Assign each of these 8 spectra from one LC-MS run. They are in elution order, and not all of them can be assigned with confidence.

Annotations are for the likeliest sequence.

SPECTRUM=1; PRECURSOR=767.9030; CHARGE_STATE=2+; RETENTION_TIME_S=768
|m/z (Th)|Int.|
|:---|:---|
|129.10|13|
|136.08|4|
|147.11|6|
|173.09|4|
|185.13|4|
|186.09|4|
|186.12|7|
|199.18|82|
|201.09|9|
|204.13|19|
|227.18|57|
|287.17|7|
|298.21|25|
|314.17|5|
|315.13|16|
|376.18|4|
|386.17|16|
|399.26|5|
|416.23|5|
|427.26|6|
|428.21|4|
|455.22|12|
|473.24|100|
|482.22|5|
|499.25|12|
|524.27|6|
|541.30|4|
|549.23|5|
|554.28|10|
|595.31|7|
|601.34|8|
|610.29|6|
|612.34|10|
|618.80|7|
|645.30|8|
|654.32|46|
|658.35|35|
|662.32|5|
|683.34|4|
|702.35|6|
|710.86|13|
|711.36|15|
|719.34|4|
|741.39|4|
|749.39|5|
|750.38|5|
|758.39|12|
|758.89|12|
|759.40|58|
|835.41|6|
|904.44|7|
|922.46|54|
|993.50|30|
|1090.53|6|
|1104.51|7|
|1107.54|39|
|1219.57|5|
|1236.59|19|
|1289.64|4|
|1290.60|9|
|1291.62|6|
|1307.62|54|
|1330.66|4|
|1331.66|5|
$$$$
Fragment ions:
y_1: 147.11
y_2: 204.13
y_4: 376.18
y_5: 473.24
y_6: 601.34
y_7: 658.35
y_8: 759.40
y_9: 922.46
y_10: 993.50
y_11: 1107.54
y_11++: 554.28
y_12: 1236.59
y_12++: 618.80
y_13: 1307.62
y_13++: 654.32
y_14++: 710.86
b_2: 227.18
b_3: 298.21
b_4: 427.26
b_5: 541.30
b_6: 612.34
b_13: 1330.66
y_1-H2O: 129.10
y_2-H2O: 186.12
y_5-H2O: 455.22
y_8-H2O: 741.39
y_12-NH3: 1219.57
y_13-NH3: 1290.60
y_14-NH3++: 702.35
b_5-NH3: 524.27
b_6-NH3: 595.31
a_2: 199.18
a_4: 399.26
parent-NH3++: 758.89
int(AE-CO): 173.09
int(IA): 185.13
int(NA): 186.09
int(AE): 201.09
int(TGK): 287.17
int(IAE): 314.17
int(AEN): 315.13
int(AENA): 386.17
int(IAEN): 428.21
immonium Y: 136.08
y_14++ iso1: 711.36
b_13 iso1: 1331.66
Sequence: IIAENAYTGKPGDGK selected as M+1 [high]
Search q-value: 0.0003

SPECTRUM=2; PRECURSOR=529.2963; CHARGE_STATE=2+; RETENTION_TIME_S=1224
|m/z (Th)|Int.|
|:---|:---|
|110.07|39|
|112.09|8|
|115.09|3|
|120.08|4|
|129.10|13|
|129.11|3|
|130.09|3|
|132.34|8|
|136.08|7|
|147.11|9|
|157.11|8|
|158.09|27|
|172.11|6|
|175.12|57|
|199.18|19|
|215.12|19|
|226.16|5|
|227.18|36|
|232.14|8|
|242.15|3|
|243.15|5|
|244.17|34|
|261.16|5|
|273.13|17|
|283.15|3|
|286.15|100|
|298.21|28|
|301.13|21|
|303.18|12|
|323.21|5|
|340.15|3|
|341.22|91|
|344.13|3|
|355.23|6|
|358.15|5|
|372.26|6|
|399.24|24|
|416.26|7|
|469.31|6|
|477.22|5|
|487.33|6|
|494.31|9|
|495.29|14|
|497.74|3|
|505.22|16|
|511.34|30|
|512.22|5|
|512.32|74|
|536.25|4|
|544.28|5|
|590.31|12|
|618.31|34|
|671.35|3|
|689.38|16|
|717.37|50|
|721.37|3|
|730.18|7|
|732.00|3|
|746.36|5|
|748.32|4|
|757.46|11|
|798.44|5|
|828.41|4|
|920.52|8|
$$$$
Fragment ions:
y_1: 147.11
y_2: 244.17
y_3: 341.22
y_7: 757.46
y_8: 920.52
b_2: 301.13
b_3: 358.15
b_4: 505.22
b_5: 618.31
b_6: 717.37
y_1-H2O: 129.10
y_1-NH3: 130.09
y_3-H2O: 323.21
b_3-H2O: 340.15
a_2: 273.13
a_4: 477.22
a_5: 590.31
immonium H: 110.07
immonium F: 120.08
immonium Y: 136.08
Sequence: HYGFIVPPK [high]
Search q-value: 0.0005
Cleavage: one end was not made by the enzyme

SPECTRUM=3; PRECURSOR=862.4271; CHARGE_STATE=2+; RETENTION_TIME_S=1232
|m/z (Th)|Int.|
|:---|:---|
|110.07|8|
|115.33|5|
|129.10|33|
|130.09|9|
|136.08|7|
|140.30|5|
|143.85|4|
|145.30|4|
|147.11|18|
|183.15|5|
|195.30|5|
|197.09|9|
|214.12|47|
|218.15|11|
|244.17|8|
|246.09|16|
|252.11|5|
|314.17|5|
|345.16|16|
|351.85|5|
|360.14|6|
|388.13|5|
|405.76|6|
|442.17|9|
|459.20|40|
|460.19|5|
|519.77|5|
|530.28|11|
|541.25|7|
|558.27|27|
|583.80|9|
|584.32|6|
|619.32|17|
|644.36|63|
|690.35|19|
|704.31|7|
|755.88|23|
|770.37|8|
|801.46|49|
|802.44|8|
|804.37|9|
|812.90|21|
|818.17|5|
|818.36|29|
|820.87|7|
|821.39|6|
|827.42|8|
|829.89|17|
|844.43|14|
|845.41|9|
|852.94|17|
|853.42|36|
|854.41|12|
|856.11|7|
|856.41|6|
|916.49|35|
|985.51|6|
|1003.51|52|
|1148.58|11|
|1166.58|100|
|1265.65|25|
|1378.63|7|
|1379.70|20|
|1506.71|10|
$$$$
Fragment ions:
y_1: 147.11
y_2: 218.15
y_7: 801.46
y_8: 916.49
y_9: 1003.51
y_10: 1166.58
y_10++: 583.80
y_11: 1265.65
y_12: 1379.70
y_12++: 690.35
y_13++: 755.88
y_14++: 812.90
b_2: 214.12
b_3: 345.16
b_4: 459.20
b_5: 558.27
b_12: 1378.63
b_13: 1506.71
y_1-H2O: 129.10
y_1-NH3: 130.09
y_9-H2O: 985.51
y_10-H2O: 1148.58
y_14-NH3++: 804.37
b_2-NH3: 197.09
b_4-NH3: 442.17
b_5-NH3: 541.25
b_6-NH3: 704.31
a_5: 530.28
parent-H2O++: 853.42
int(NM): 246.09
immonium Y: 136.08
Sequence: VNMNVYSN(deam)GRELQAK [high]
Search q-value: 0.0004

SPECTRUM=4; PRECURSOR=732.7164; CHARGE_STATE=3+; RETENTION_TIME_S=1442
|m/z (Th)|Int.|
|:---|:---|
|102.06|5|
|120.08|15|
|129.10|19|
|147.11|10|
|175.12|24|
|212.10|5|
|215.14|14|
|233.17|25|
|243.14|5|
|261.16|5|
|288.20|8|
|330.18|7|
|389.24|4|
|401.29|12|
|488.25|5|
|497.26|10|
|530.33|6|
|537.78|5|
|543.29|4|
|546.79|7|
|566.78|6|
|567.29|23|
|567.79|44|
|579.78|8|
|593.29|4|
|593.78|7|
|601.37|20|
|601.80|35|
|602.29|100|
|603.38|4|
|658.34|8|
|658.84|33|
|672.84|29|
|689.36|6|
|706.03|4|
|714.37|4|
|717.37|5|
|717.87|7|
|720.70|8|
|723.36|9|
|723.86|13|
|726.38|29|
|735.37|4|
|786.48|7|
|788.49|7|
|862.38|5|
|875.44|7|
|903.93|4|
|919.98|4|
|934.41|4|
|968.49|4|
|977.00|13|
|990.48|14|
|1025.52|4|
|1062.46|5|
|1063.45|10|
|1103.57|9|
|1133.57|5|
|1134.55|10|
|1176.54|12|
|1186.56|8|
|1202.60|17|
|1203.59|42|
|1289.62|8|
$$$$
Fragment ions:
y_1: 147.11
y_3: 389.24
y_7: 875.44
y_8: 990.48
y_9: 1103.57
y_15++: 919.98
y_16++: 977.00
y_17+++: 689.36
b_2: 243.14
b_8++: 497.26
b_9++: 546.79
y_1-H2O: 129.10
y_16-NH3++: 968.49
b_8-H2O++: 488.25
b_9-H2O++: 537.78
a_1: 102.06
a_2: 215.14
parent-H2O+++: 726.38
Sequence: ELNEKIHEVLDENKDLEK selected as M+1 [fairly high]
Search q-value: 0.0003

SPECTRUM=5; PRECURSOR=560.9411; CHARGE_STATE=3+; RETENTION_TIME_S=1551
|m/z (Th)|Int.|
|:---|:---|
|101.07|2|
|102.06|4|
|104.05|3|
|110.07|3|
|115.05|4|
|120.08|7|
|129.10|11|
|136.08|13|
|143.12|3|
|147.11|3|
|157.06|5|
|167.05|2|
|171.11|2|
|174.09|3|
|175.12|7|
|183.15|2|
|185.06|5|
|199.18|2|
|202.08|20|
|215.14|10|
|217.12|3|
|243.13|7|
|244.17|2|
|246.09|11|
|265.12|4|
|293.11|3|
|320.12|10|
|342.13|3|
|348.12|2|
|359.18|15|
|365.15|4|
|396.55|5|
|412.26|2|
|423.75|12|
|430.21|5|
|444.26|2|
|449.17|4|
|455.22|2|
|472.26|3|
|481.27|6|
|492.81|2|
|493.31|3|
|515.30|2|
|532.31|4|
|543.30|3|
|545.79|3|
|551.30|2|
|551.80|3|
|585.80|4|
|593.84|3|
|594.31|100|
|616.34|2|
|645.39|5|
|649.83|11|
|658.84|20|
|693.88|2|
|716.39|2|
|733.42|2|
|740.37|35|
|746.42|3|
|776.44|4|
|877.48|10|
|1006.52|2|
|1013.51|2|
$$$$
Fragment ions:
y_1: 175.12
y_6: 733.42
y_7++: 423.75
y_8++: 481.27
y_9++: 545.79
y_10++: 594.31
y_11++: 658.84
y_12++: 740.37
b_2: 202.08
b_3: 365.15
y_6-NH3: 716.39
y_8-H2O++: 472.26
y_10-NH3++: 585.80
y_11-H2O++: 649.83
b_2-NH3: 185.06
b_3-NH3: 348.12
a_2: 174.09
int(AV-CO): 143.12
int(AV): 171.11
int(YE-CO): 265.12
int(YE): 293.11
int(PED): 342.13
int(PEDI): 455.22
immonium E: 102.06
immonium M: 104.05
immonium Y: 136.08
Sequence: SNYEPEDIMAVTRR [high]
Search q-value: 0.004
Cleavage: one end was not made by the enzyme

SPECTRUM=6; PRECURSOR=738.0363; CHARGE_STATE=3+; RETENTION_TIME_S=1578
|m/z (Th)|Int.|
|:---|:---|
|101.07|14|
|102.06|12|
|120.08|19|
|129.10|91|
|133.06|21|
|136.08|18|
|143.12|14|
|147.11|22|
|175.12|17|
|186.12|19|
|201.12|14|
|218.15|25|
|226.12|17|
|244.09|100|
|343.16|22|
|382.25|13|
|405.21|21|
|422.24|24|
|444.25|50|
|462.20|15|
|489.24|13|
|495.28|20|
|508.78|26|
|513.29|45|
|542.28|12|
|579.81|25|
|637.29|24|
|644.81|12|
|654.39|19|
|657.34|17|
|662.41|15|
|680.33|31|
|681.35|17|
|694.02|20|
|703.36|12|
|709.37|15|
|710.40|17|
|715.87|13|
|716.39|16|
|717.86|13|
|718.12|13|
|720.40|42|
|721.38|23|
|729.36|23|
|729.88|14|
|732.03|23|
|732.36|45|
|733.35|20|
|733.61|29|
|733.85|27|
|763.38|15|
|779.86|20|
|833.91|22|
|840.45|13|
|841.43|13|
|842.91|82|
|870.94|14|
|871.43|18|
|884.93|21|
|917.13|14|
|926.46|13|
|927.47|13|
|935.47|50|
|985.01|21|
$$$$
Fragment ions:
y_1: 147.11
y_2: 218.15
y_4: 444.25
y_6: 654.39
y_8: 840.45
y_12++: 644.81
y_13++: 680.33
y_16++: 842.91
y_18++: 935.47
y_19++: 985.01
b_2: 244.09
b_3: 343.16
b_12++: 637.29
b_15++: 779.86
b_17++: 884.93
y_1-H2O: 129.10
y_2-NH3: 201.12
y_16-H2O++: 833.91
y_18-H2O++: 926.46
parent-H2O+++: 732.03
parent-NH3+++: 732.36
int(GK): 186.12
int(VGKP): 382.25
immonium Q: 101.07
immonium E: 102.06
Sequence: DQVGKPLDAPVDVGEPIPEAK plus a calcium ion in place of two protons (+37.947 Da), site not determined [fairly high]

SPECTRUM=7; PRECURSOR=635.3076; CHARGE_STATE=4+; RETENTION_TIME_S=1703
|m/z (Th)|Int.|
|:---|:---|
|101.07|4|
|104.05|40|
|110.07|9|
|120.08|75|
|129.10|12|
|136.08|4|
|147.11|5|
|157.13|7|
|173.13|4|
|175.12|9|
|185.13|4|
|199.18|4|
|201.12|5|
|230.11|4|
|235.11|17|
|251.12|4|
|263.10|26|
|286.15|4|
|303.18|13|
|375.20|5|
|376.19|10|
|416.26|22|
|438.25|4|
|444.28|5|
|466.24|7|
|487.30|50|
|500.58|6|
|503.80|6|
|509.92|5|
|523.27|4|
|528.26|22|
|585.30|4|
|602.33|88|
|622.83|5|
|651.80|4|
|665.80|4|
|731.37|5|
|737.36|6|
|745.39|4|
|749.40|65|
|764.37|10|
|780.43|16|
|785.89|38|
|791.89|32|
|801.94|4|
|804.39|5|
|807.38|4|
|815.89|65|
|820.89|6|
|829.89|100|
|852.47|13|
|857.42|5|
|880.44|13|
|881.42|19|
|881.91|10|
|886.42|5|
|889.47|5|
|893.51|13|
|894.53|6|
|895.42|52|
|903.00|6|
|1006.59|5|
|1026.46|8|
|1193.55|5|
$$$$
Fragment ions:
y_1: 175.12
y_2: 303.18
y_3: 416.26
y_4: 487.30
y_5: 602.33
y_6: 749.40
y_6++: 375.20
y_7: 880.44
b_3: 230.11
b_5: 466.24
b_6: 523.27
b_12++: 622.83
b_15++: 764.37
b_15+++: 509.92
b_16++: 829.89
b_17++: 895.42
b_19++: 1026.46
y_2-NH3: 286.15
y_5-NH3: 585.30
b_16-H2O++: 820.89
a_2: 101.07
a_5: 438.25
int(AL-CO): 157.13
int(TV-CO): 173.13
int(AL): 185.13
int(TV): 201.12
int(FD-CO): 235.11
int(FD): 263.10
immonium M: 104.05
immonium H: 110.07
immonium F: 120.08
Sequence: GATVHGHSLRLDEN(-nh3)GMMFDALQR [medium]

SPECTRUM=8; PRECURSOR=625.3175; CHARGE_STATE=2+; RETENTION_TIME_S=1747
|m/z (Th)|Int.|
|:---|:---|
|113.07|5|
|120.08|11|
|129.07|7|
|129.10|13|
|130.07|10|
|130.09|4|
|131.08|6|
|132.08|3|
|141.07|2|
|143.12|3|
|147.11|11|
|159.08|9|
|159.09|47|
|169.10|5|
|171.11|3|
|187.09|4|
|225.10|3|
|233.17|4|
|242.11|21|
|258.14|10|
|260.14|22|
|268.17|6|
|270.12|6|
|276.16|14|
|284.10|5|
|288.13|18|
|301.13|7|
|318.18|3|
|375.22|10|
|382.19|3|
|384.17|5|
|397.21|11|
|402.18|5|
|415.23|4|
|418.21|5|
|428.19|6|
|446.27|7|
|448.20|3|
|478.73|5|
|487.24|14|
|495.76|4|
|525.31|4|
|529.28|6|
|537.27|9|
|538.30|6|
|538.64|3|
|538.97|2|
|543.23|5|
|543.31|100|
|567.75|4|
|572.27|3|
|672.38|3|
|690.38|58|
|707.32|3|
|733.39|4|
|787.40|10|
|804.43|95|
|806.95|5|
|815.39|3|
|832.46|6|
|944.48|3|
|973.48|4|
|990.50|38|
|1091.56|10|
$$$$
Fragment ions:
y_1: 147.11
y_2: 276.16
y_3: 375.22
y_4: 446.27
y_5: 543.31
y_6: 690.38
y_7: 804.43
y_8: 990.50
y_8++: 495.76
y_9: 1091.56
b_2: 159.08
b_6: 707.32
y_1-H2O: 129.10
y_1-NH3: 130.09
y_2-H2O: 258.14
y_5-H2O: 525.31
y_7-NH3: 787.40
y_8-NH3: 973.48
y_8-NH3++: 487.24
y_9-H2O++: 537.27
b_2-H2O: 141.07
b_3-H2O: 242.11
b_4-H2O: 428.19
b_5-NH3: 543.23
a_2: 131.08
int(AV-CO): 143.12
int(PA): 169.10
int(AV): 171.11
int(TW-CO): 260.14
int(PAV): 268.17
int(TW-H2O): 270.12
int(TW): 288.13
int(WN): 301.13
int(TWN-H2O): 384.17
int(PAVE): 397.21
int(TWN): 402.18
int(FPAV): 415.23
int(WNF): 448.20
immonium F: 120.08
immonium W: 159.09
Sequence: ASTWNFPAVEK [high]
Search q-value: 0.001
Cleavage: one end was not made by the enzyme

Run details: The study covers Nitratidesulfovibrio vulgaris str. Hildenborough and Methanococcus maripaludis S2. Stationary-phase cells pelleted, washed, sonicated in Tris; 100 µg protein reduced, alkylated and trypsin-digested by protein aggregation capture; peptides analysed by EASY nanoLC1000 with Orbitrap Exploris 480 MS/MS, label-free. Recorded for this sample: treatment: monoculture; material: whole cells; medium: CCMA medium, anaerobic, 37 °C; time: stationary phase. The proteins had been digested by trypsin. Acquisition details: instrument Orbitrap Exploris 480, fragmentation HCD.